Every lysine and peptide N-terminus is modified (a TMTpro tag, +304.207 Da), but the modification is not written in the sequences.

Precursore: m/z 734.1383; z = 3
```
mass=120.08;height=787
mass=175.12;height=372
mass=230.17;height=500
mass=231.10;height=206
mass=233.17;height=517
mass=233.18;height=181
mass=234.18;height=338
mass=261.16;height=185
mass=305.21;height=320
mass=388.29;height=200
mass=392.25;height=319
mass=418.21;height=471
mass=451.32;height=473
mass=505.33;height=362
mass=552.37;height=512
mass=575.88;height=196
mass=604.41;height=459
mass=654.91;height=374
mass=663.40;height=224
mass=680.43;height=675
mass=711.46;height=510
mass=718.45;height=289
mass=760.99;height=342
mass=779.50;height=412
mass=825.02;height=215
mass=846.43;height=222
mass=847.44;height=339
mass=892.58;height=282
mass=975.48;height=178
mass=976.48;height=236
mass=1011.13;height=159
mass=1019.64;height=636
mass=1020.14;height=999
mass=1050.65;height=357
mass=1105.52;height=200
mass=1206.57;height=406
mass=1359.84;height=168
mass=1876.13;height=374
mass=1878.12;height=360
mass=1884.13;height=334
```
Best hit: SLVNKGTLVQTK - firm, 99%
Modified residues: only the fixed ones
Precursor error: +7.2 ppm
Matched intensity: 43%
Order not fixed by the main ion series: G6-T7
Peak identities: 305.21 is whole tag | 392.25 is b1 | 451.32 is y1 | 505.33 is b2 | 552.37 is y2 | 575.88 is b5++ | 604.41 is b3 | 654.91 is b7++ | 663.40 is y3-NH3 | 680.43 is y3 | 711.46 is b8++ | 718.45 is b4 | 760.99 is b9++ | 779.50 is y4 | 825.02 is b10++ | 892.58 is y5 | 1050.65 is y7

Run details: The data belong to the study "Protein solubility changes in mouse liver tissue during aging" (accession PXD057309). The sample derives from Mus musculus. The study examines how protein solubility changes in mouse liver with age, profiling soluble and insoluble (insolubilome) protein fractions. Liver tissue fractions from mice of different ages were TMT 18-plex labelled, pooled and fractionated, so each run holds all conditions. Recorded for this sample: run type: fraction series; material: liver; fraction: 15. Protease: trypsin. Acquired on Orbitrap Exploris 480 with HCD.